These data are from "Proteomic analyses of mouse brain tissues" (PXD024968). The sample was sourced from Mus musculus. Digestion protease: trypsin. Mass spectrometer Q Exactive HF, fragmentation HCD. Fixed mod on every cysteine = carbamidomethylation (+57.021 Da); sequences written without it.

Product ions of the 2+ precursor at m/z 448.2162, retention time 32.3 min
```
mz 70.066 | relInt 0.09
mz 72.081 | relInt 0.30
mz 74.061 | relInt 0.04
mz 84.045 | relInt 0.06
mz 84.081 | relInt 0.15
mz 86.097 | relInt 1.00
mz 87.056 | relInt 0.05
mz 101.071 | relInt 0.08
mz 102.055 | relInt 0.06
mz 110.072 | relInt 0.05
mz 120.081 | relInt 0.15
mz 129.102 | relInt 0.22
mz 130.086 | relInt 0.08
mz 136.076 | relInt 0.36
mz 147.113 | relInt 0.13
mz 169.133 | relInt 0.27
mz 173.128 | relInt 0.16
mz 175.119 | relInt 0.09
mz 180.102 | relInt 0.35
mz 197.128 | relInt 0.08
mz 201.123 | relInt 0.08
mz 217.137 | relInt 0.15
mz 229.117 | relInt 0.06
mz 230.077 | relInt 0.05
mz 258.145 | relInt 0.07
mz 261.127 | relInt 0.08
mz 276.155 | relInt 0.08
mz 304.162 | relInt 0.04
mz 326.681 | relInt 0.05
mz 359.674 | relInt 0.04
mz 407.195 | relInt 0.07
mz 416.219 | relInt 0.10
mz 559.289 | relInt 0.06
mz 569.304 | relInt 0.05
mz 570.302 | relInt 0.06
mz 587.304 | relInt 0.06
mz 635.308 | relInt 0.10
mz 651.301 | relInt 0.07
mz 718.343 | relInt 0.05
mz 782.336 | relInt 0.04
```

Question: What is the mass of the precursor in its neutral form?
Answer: 894.418 Da, where the mass equals 2 times (m/z − 1.00728).

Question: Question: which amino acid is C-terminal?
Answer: K (lysine).

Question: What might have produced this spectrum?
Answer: LM[+15.9949]VEMEK, confident

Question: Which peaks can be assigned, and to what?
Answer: imm. V 72.08 | imm. E-H2O 84.05 | imm. K-NH3 84.08 | imm. L/I 86.10 | imm. E 102.06 | y1-H2O 129.10 | y1-NH3 130.09 | y1 147.11 | b2-CH4SO 197.13 | y2-H2O 258.15 | b2 261.13 | y2 276.16 | y3 407.20 | prec-CH4SO++ 416.22 | y5 635.31 | y6-CH4SO 718.34 | y6 782.34